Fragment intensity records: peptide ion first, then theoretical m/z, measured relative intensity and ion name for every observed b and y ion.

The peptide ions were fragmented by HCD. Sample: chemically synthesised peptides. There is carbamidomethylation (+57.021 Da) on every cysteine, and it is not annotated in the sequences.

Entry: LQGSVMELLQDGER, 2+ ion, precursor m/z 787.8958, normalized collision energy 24
175.119/247 = y1
242.150/591 = b2
299.171/131 = b3
304.162/35 = y2
361.183/144 = y3
386.203/96 = b4
476.210/174 = y4
485.272/131 = b5
604.269/324 = y5
667.324/266 = y12 2+
717.353/422 = y6
731.354/131 = y13 2+
745.355/75 = b7
830.437/385 = y7
858.439/83 = b8
959.479/382 = y8
971.523/29 = b9
1090.520/733 = y9
1099.582/26 = b10
1189.588/219 = y10
1214.609/45 = b11
1276.620/113 = y11
1333.642/1000 = y12
1400.673/66 = b13

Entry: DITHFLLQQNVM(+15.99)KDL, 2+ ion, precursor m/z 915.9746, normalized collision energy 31
229.118/150 = b2
330.166/61 = b3
375.224/667 = y3
467.225/724 = b4
522.259/548 = y4
548.793/75 = b9 2+
605.814/174 = b10 2+
614.293/896 = b5
621.328/132 = y5
655.349/124 = b11 2+
727.377/1000 = b6
728.866/29 = b12 2+
735.371/245 = y6
751.395/312 = y12 2+
792.914/95 = b13 2+
801.919/286 = y13 2+
840.461/760 = b7
850.427/687 = b14 2+
858.461/88 = y14 2+
863.429/161 = y7
968.520/469 = b8
991.488/230 = y8
1096.579/331 = b9
1104.572/274 = y9
1210.621/312 = b10
1217.656/335 = y10
1309.690/469 = b11
1364.724/257 = y11
1456.725/180 = b12

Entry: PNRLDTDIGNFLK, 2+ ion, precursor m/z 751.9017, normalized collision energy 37
147.113/927 = y1
260.197/422 = y2
368.204/122 = b3
406.698/440 = b7 2+
407.265/129 = y3
548.773/203 = b10 2+
596.315/175 = b5
691.414/157 = y6
812.390/1000 = b7
982.495/193 = b9
1096.538/825 = b10
1243.607/139 = b11

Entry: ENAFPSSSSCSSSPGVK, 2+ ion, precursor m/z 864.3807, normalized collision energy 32
147.113/81 = y1
244.093/312 = b2
315.130/533 = b3
400.255/239 = y4
462.198/31 = b4
487.287/72 = y5
574.320/50 = y6
633.785/234 = y13 2+
661.352/63 = y7
707.319/95 = y14 2+
821.382/98 = y8
908.414/142 = y9
995.446/410 = y10
1082.478/118 = y11
1169.510/121 = y12
1266.563/1000 = y13
1413.631/59 = y14

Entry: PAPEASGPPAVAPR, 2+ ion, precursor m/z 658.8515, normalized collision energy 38
169.097/903 = b2
175.119/1000 = y1
266.150/80 = b3
272.172/339 = y2
343.209/164 = y3
354.214/168 = y7 2+
395.193/75 = b4
574.807/152 = y12 2+
610.367/132 = y6
707.420/393 = y7
764.441/381 = y8
851.473/482 = y9
922.510/648 = y10
1051.553/294 = y11
1148.606/216 = y12

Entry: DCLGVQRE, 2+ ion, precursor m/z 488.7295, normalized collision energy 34
148.060/17 = y1
266.148/4 = y4 2+
276.065/642 = b2
304.162/68 = y2
351.201/15 = y6 2+
389.149/36 = b3
415.203/40 = b7 2+
431.216/13 = y7 2+
432.220/181 = y3
446.170/41 = b4
531.289/115 = y4
545.239/5 = b5
588.310/1000 = y5
701.394/499 = y6
829.398/2 = b7
861.425/2 = y7

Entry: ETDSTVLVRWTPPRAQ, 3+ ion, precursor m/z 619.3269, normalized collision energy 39
147.076/1000 = y1
218.114/178 = y2
231.098/138 = b2
284.664/107 = y5 2+
471.267/248 = y4
506.278/174 = y8 2+
555.812/342 = y9 2+
568.320/938 = y5
612.354/928 = y10 2+
633.273/205 = b6
661.888/898 = y11 2+
669.368/286 = y6
712.412/601 = y12 2+
746.357/257 = b7
755.928/716 = y13 2+
813.442/445 = y14 2+
855.447/350 = y7
855.452/350 = b15 2+
863.965/127 = y15 2+

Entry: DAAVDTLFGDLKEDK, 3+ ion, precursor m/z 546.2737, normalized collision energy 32
147.113/268 = y1
187.071/1000 = b2
258.108/585 = b3
262.140/161 = y2
357.177/45 = b4
402.709/42 = y7 2+
476.243/177 = y8 2+
519.277/63 = y4
532.785/153 = y9 2+
583.309/60 = y10 2+
632.361/184 = y5
640.822/315 = y11 2+
690.356/244 = y12 2+
725.875/163 = y13 2+
747.388/72 = y6
804.410/645 = y7
951.478/842 = y8
1064.562/142 = y9
1165.610/60 = y10
1280.637/50 = y11

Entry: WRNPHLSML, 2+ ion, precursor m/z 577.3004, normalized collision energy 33
132.102/111 = y1
263.142/149 = y2
346.175/689 = b5 2+
402.717/494 = b6 2+
446.233/1000 = b7 2+
457.231/123 = b3
511.753/170 = b8 2+
554.283/83 = b4
691.342/677 = b5
804.426/176 = b6

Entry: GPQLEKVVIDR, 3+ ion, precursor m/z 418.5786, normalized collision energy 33
155.081/218 = b2
175.119/438 = y1
202.119/9 = y3 2+
251.653/51 = y4 2+
283.140/115 = b3
290.146/189 = y2
301.187/11 = y5 2+
365.235/148 = y6 2+
376.719/23 = b7 2+
396.224/61 = b4
403.230/792 = y3
429.756/45 = y7 2+
486.298/167 = y8 2+
502.298/1000 = y4
525.267/89 = b5
550.327/124 = y9 2+
601.367/447 = y5
653.362/45 = b6
729.462/130 = y6
752.430/92 = b7
851.499/13 = b8
858.504/99 = y7
971.588/12 = y8

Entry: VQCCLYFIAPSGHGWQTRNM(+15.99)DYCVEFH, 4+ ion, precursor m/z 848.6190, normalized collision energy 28
156.077/852 = y1
228.134/1000 = b2
303.145/457 = y2
388.165/193 = b3
432.188/129 = y3
548.196/38 = b4
665.946/56 = y15 3+
691.287/45 = y5
713.964/39 = y17 3+
744.306/133 = y11 2+
746.314/499 = y18 3+
769.993/331 = y19 3+
807.688/91 = y20 3+
808.335/197 = y12 2+
824.343/132 = b6
854.350/198 = y6
856.711/148 = y21 3+
901.375/68 = y13 2+
911.065/74 = y22 3+
929.885/108 = y14 2+
948.760/64 = y23 3+
971.411/136 = b7
1002.104/66 = y24 3+
1003.456/148 = b17 2+
1055.447/78 = y25 3+
1118.968/702 = y18 2+
1154.487/465 = y19 2+
1211.029/190 = y20 2+
1212.046/188 = b20 2+
1284.563/127 = y21 2+
1366.094/78 = y22 2+
1487.604/42 = y11